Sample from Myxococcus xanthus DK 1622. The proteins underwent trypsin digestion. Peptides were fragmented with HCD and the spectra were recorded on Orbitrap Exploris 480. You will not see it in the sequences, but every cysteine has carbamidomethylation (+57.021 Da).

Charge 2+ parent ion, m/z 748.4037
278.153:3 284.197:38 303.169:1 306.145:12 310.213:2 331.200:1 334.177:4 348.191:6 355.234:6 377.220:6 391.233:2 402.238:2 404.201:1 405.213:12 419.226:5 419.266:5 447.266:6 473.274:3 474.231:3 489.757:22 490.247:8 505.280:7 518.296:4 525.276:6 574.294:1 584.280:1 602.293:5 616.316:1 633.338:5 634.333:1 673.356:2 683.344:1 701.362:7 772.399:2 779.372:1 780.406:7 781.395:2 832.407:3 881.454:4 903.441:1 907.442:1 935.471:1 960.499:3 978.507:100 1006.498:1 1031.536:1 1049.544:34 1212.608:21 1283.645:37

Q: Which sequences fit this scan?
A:
  VIAYAPTFQGAVMK	0.99

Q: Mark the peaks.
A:
278.153 → y2
377.220 → y3
505.280 → y5
633.338 → y6
780.406 → y7
881.454 → y8
978.507 → y9
489.757 → y9^2
1049.544 → y10
525.276 → y10^2
1212.608 → y11
1283.645 → y12
284.197 → b3
518.296 → b5
616.316 → y6-17
960.499 → y9-18
306.145 → AYA internal
348.191 → IAY internal
419.226 → IAYA internal
474.231 → PTFQ internal
602.293 → PTFQGA internal

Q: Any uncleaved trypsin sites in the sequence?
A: No site was missed.

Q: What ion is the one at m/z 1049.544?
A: Peak at m/z 1049.544, assigned y10: the last 10 residues (APTFQGAVMK), charge 1+.

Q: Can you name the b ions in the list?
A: b3 and b5.